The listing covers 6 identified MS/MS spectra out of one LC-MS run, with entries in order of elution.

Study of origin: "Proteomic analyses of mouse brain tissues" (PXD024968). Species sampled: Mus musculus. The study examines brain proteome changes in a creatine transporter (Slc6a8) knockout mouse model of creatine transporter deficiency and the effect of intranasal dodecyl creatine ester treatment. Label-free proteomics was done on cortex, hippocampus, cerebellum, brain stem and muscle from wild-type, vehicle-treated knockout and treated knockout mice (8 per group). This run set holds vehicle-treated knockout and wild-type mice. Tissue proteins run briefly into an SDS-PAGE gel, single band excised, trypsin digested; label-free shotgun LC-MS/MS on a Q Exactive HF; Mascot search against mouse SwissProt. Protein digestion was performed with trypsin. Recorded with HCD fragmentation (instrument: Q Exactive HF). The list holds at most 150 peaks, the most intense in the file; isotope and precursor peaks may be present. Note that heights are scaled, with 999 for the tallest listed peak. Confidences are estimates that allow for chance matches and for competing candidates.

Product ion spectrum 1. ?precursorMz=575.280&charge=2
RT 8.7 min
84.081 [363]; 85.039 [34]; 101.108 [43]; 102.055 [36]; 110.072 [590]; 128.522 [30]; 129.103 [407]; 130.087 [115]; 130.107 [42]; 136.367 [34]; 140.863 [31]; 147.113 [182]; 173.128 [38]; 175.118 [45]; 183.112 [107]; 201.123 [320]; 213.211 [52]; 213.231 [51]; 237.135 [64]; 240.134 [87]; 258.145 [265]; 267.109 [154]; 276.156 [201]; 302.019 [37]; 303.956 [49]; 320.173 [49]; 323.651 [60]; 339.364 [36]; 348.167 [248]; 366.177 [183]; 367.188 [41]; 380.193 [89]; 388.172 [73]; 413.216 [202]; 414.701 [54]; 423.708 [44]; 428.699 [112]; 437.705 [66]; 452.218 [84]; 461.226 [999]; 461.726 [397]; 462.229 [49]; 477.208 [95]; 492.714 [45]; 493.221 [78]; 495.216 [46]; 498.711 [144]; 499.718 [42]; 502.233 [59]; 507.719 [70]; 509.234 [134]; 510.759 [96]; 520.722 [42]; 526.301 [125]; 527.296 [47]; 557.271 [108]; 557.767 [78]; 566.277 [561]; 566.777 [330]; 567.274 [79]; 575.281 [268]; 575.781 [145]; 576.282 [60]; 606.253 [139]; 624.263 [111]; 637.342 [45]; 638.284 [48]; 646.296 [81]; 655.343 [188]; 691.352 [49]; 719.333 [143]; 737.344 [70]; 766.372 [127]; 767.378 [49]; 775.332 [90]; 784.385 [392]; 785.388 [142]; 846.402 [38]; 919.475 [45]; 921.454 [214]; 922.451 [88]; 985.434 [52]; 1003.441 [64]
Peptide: EVHEELHEK [0.99]
Modified residues: none; Calculated mass: 1148.5462 Da; Protein's organism: Mus musculus; Order not fixed by the main ion series: none
Labelled peaks: {"84.08": "K-NH3 immonium", "101.11": "K immonium", "102.06": "a1", "110.07": "H immonium", "129.10": "y1-H2O", "130.09": "y1-NH3", "130.11": "y1-H2O isotope", "147.11": "y1", "201.12": "a2", "237.14": "int(VH)", "258.15": "y2-H2O", "267.11": "int(HE)", "276.16": "y2", "348.17": "b3-H2O", "366.18": "b3", "380.19": "int(ELH)", "413.22": "y3", "428.70": "b7-H2O^2+", "437.71": "b7^2+", "452.22": "y7-H2O^2+", "461.23": "y7^2+", "461.73": "y7^2+ isotope", "462.23": "y7^2+ 2nd isotope", "477.21": "b4-H2O", "493.22": "b8-H2O^2+", "495.22": "b4", "502.23": "b8^2+", "509.23": "int(HEEL)", "510.76": "y8^2+", "526.30": "y4", "566.28": "p-H2O^2+", "566.78": "p-H2O^2+ isotope", "567.27": "p-H2O^2+ 2nd isotope", "575.28": "p^2+", "575.78": "p^2+ isotope", "576.28": "p^2+ 2nd isotope", "606.25": "b5-H2O", "624.26": "b5", "655.34": "y5", "719.33": "b6-H2O", "737.34": "b6", "766.37": "y6-H2O", "767.38": "y6-H2O isotope", "784.39": "y6", "785.39": "y6 isotope", "921.45": "y7", "922.45": "y7 isotope", "985.43": "b8-H2O", "1003.44": "b8"}

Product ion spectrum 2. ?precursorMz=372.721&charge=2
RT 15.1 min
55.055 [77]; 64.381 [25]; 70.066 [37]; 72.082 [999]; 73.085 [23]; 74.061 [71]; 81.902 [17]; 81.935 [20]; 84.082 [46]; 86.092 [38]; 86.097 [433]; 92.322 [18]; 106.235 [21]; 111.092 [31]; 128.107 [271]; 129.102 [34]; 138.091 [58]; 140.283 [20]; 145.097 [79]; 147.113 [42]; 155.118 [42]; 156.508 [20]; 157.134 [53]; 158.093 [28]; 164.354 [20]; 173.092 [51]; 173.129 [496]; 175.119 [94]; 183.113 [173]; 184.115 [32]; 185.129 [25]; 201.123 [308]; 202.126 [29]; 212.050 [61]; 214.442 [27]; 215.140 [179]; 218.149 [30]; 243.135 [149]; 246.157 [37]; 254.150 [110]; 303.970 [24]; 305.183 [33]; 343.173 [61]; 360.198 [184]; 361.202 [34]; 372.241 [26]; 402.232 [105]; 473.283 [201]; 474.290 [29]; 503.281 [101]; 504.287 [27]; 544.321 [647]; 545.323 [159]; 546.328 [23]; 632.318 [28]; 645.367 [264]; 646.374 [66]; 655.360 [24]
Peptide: VTAINAR [0.99]
Modified residues: none; Calculated mass: 743.4290 Da; Protein's organism: Mus musculus; Order not fixed by the main ion series: none
Labelled peaks: {"72.08": "V immonium", "73.09": "V immonium isotope", "74.06": "T immonium", "86.10": "L/I immonium", "145.10": "int(TA-CO)", "157.13": "int(AI-CO)", "158.09": "y1-NH3", "173.09": "int(TA)", "173.13": "a2", "175.12": "y1", "183.11": "b2-H2O", "184.12": "b2-H2O isotope", "185.13": "int(AI)", "201.12": "b2", "202.13": "b2 isotope", "246.16": "y2", "254.15": "b3-H2O", "343.17": "y3-NH3", "360.20": "y3", "361.20": "y3 isotope", "473.28": "y4", "474.29": "y4 isotope", "544.32": "y5", "545.32": "y5 isotope", "546.33": "y5 2nd isotope", "645.37": "y6", "646.37": "y6 isotope"}

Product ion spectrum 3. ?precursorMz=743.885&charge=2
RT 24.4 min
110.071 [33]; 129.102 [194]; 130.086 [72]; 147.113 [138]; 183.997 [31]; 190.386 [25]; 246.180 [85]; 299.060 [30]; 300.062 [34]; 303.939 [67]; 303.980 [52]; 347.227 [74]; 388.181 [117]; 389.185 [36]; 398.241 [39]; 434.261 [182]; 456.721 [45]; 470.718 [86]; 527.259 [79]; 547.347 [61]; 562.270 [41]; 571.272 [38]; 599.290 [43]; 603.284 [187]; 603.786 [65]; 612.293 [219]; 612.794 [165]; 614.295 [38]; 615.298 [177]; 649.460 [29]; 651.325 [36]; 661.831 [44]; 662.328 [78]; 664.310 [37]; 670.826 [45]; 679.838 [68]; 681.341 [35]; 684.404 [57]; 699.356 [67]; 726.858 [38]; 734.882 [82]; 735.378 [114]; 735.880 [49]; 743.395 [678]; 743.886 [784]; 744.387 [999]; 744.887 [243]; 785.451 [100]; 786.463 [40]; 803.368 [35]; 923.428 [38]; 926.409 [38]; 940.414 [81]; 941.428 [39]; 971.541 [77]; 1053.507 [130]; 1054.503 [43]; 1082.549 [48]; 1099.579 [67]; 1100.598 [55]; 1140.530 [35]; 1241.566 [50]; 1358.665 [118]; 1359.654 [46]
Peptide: KGSDQWTHISTVK [0.99]
Modified residues: none; Calculated mass: 1485.7576 Da; Protein's organism: Mus musculus; Order not fixed by the main ion series: S3-D4
Labelled peaks: {"110.07": "H immonium", "129.10": "y1-H2O", "130.09": "y1-NH3", "147.11": "y1", "246.18": "y2", "347.23": "y3", "388.18": "b4", "389.19": "b4 isotope", "434.26": "y4", "470.72": "b8^2+", "527.26": "b9^2+", "547.35": "y5", "562.27": "b10-NH3^2+", "599.29": "y10-NH3^2+", "612.29": "b11-H2O^2+", "612.79": "b11-H2O^2+ isotope", "651.33": "y11^2+", "661.83": "b12-H2O^2+", "662.33": "b12-NH3^2+", "670.83": "b12^2+", "679.84": "y12^2+", "684.40": "y6", "734.88": "p-H2O^2+", "735.38": "p-NH3^2+", "735.88": "p-NH3^2+ isotope", "743.89": "p^2+", "744.39": "p^2+ isotope", "744.89": "p^2+ 2nd isotope", "785.45": "y7", "803.37": "b7", "940.41": "b8", "971.54": "y8", "1053.51": "b9", "1054.50": "b9 isotope", "1082.55": "y9-NH3", "1099.58": "y9", "1140.53": "b10", "1358.67": "y12"}

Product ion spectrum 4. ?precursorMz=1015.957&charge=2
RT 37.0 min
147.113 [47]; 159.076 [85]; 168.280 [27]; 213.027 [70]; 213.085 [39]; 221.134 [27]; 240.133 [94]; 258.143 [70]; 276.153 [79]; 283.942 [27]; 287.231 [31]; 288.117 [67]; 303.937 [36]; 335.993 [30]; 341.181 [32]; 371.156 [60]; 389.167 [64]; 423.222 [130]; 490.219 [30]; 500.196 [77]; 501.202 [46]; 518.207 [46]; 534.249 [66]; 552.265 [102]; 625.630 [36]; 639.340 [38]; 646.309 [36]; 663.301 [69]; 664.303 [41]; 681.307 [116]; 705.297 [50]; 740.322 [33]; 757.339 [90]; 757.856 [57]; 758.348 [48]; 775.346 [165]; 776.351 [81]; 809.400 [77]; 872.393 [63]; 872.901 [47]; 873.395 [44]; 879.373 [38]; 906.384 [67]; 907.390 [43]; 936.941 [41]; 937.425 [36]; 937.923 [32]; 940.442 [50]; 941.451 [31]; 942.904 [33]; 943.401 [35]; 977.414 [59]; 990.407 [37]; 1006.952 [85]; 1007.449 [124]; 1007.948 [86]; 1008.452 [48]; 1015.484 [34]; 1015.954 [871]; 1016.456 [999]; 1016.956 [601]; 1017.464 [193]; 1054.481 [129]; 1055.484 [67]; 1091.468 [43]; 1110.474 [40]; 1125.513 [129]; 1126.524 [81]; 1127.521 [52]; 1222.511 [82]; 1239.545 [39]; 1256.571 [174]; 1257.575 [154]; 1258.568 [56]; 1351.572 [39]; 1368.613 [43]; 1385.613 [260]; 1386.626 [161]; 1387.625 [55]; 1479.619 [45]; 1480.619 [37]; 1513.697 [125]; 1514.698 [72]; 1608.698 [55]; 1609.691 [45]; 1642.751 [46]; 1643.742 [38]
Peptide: SAETEKEMANMKEEFEK [0.99]
Modified residues: none; Calculated mass: 2029.8973 Da; Protein's organism: Mus musculus; Order not fixed by the main ion series: S1-A2
Labelled peaks: {"147.11": "y1", "159.08": "b2", "258.14": "y2-H2O", "276.15": "y2", "288.12": "b3", "371.16": "b4-H2O", "389.17": "b4", "423.22": "y3", "500.20": "b5-H2O", "501.20": "b5-H2O isotope", "518.21": "b5", "534.25": "y4-H2O", "552.27": "y4", "646.31": "b6", "663.30": "y5-H2O", "664.30": "y5-H2O isotope", "681.31": "y5", "740.32": "b13^2+", "757.34": "b7-H2O", "758.35": "b7-H2O isotope", "775.35": "b7", "776.35": "b7 isotope", "809.40": "y6", "872.39": "y14^2+", "872.90": "y14^2+ isotope", "873.40": "y14^2+ 2nd isotope", "906.38": "b8", "907.39": "b8 isotope", "940.44": "y7", "941.45": "y7 isotope", "942.90": "b16^2+", "943.40": "b16^2+ isotope", "977.41": "b9", "1006.95": "p-H2O^2+", "1007.45": "p-NH3^2+", "1007.95": "p-NH3^2+ isotope", "1008.45": "p-NH3^2+ 2nd isotope", "1015.95": "p^2+", "1016.46": "p^2+ isotope", "1016.96": "p^2+ 2nd isotope", "1017.46": "p^2+ 3rd isotope", "1054.48": "y8", "1055.48": "y8 isotope", "1091.47": "b10", "1125.51": "y9", "1126.52": "y9 isotope", "1127.52": "y9 2nd isotope", "1222.51": "b11", "1239.55": "y10-NH3", "1256.57": "y10", "1257.58": "y10 isotope", "1258.57": "y10 2nd isotope", "1385.61": "y11", "1386.63": "y11 isotope", "1387.63": "y11 2nd isotope", "1479.62": "b13", "1480.62": "b13 isotope", "1513.70": "y12", "1514.70": "y12 isotope", "1608.70": "b14", "1609.69": "b14 isotope", "1642.75": "y13", "1643.74": "y13 isotope"}

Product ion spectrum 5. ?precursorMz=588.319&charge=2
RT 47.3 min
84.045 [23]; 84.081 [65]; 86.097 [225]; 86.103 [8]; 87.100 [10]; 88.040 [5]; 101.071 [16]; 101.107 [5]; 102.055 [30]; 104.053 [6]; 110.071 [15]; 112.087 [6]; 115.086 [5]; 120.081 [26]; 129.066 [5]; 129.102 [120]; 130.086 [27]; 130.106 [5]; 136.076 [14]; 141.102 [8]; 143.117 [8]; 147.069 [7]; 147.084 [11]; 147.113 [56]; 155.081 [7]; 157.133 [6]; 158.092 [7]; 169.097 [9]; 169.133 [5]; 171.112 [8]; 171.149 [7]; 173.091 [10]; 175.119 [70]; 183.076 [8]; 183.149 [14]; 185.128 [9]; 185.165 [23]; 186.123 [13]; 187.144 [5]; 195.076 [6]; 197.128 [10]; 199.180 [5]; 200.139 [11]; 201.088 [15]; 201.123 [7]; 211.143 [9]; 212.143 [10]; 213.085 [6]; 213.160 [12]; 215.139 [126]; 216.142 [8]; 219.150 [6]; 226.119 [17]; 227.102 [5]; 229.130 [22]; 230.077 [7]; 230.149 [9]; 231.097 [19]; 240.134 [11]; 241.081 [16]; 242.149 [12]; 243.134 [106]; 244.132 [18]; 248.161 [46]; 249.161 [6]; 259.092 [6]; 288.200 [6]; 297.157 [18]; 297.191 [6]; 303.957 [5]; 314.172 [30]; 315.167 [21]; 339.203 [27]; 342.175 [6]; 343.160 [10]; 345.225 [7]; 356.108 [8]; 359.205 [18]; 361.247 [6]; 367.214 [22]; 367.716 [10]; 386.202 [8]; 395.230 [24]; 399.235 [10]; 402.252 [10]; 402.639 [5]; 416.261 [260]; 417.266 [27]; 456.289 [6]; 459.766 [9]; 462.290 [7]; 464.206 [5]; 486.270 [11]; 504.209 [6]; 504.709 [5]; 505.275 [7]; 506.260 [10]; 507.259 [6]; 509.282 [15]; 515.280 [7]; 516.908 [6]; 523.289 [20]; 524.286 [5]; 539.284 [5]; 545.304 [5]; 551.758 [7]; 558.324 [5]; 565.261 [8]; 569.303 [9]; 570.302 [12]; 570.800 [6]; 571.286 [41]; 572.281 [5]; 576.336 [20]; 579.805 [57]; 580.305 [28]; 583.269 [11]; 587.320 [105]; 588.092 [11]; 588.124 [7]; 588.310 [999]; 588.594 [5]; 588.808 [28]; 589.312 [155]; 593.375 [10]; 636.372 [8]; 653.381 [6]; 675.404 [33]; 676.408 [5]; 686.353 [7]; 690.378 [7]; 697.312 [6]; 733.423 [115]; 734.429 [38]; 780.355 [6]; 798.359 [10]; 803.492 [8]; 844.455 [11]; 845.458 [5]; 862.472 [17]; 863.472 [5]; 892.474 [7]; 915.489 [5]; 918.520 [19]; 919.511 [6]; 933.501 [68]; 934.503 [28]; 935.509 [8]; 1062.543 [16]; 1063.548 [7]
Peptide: IEAEPIQFTK [0.99]
Modified residues: none; Calculated mass: 1174.6234 Da; Protein's organism: Mus musculus; Order not fixed by the main ion series: none
Labelled peaks: {"84.05": "E-H2O immonium", "84.08": "K-NH3 immonium", "86.10": "L/I immonium", "87.10": "L/I immonium isotope", "101.07": "Q immonium", "101.11": "K immonium", "102.06": "E immonium", "120.08": "F immonium", "129.10": "y1-H2O", "130.09": "y1-NH3", "130.11": "y1-H2O isotope", "147.11": "y1", "173.09": "int(EA-CO)", "183.08": "int(EA-H2O)", "183.15": "int(PI-CO)", "201.09": "int(EA)", "211.14": "int(PI)", "215.14": "a2", "216.14": "a2 isotope", "227.10": "int(EP)", "230.15": "y2-H2O", "242.15": "int(IQ)", "243.13": "b2", "248.16": "y2", "249.16": "y2 isotope", "314.17": "b3", "339.20": "int(PIQ)", "367.21": "y6^2+", "367.72": "y6^2+ isotope", "395.23": "y3", "486.27": "int(PIQF)", "505.28": "y4-H2O", "506.26": "y4-NH3", "507.26": "y4-NH3 isotope", "523.29": "y4", "579.81": "p-NH3^2+", "580.31": "p-NH3^2+ isotope", "587.32": "int(PIQFT)", "636.37": "y5", "733.42": "y6", "734.43": "y6 isotope", "844.46": "y7-H2O", "845.46": "y7-H2O isotope", "862.47": "y7", "863.47": "y7 isotope", "915.49": "y8-H2O", "933.50": "y8", "934.50": "y8 isotope", "935.51": "y8 2nd isotope", "1062.54": "y9", "1063.55": "y9 isotope"}

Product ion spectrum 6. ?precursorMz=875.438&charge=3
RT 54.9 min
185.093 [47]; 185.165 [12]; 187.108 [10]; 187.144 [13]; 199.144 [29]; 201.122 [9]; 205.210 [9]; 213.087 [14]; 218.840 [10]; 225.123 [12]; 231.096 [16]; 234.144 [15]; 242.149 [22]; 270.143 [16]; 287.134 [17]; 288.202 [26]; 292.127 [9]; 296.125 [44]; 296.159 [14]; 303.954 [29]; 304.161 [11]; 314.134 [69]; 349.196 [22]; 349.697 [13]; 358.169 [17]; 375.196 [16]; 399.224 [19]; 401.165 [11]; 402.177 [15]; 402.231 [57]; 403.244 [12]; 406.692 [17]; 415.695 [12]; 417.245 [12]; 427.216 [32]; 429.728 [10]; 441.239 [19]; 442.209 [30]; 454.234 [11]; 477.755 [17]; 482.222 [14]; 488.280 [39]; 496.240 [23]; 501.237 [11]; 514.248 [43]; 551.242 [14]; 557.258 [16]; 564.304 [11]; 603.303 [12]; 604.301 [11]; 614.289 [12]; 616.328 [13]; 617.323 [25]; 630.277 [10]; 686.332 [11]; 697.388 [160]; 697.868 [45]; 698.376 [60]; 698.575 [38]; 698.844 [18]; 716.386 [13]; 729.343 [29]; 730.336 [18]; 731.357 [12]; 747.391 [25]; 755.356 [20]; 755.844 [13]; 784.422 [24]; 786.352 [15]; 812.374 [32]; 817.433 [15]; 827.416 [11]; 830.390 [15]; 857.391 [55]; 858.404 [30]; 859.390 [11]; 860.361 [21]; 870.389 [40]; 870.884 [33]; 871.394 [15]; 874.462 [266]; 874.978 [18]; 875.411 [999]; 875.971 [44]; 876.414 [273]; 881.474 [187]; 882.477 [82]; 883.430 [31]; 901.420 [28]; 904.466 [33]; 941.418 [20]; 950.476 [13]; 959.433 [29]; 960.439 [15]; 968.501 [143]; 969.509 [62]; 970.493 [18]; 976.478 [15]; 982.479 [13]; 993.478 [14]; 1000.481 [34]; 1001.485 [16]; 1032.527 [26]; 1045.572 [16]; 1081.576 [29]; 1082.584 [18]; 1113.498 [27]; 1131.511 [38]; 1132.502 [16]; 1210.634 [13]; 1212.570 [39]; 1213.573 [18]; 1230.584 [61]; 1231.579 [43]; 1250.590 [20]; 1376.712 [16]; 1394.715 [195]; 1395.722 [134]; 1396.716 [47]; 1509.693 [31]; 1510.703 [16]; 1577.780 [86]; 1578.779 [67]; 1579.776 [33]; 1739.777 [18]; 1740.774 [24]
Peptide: ETPATSSEGVTAVPSEISPSPPTPASK [0.99]
Modified residues: none; Calculated mass: 2623.2865 Da; Protein's organism: Mus musculus; Order not fixed by the main ion series: E1-T2, P3-G9, T11-A12, P14-S15, P21-T23, P24-A25, S26-K27
Labelled peaks: {"185.09": "int(PS)", "201.12": "int(VT)", "213.09": "b2-H2O", "231.10": "b2", "234.14": "y2", "270.14": "int(TPA)", "296.13": "int(PSE-H2O)", "296.16": "int(PPT)", "314.13": "int(PSE)", "349.20": "y7^2+", "349.70": "y7^2+ isotope", "402.23": "y4", "427.22": "int(PSEI)", "441.24": "y9^2+", "482.22": "b5-H2O", "514.25": "int(PSEIS)", "697.39": "y7", "697.87": "y14^2+", "698.38": "y14^2+ isotope", "747.39": "y15^2+", "784.42": "y8", "860.36": "b9", "881.47": "y9", "882.48": "y9 isotope", "941.42": "b10-H2O", "950.48": "y10-H2O", "959.43": "b10", "960.44": "b10 isotope", "968.50": "y10", "969.51": "y10 isotope", "1081.58": "y11", "1082.58": "y11 isotope", "1113.50": "b12-H2O", "1131.51": "b12", "1210.63": "y12", "1212.57": "b13-H2O", "1213.57": "b13-H2O isotope", "1230.58": "b13", "1231.58": "b13 isotope", "1376.71": "y14-H2O", "1394.72": "y14", "1395.72": "y14 isotope", "1396.72": "y14 2nd isotope"}